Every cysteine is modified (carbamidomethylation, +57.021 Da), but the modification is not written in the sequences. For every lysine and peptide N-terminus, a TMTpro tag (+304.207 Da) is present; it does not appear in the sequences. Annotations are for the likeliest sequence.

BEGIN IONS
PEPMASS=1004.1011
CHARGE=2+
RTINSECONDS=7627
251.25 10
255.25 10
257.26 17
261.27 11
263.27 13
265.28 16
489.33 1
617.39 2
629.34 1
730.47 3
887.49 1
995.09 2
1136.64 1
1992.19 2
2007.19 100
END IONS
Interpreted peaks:
489.33 b2
617.39 b4
730.47 b5
995.09 prec-H2O++
2007.19 prec
Candidate: IAGAIGPCVSLNVK, 60%

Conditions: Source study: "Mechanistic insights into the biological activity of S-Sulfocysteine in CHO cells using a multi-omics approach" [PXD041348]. The sample was sourced from Cricetulus griseus. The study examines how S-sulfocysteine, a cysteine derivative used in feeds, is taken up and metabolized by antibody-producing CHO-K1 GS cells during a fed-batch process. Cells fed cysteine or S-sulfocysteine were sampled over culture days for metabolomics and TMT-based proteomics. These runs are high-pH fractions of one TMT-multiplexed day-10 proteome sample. Sample conditions: run type: fraction series; strain: CHO-K1 GS; material: cells; extract: tryptic peptides, high pH reversed-phase fraction; fraction: fraction 4. Digestion was done with trypsin. The peptides were measured on timsTOF Pro.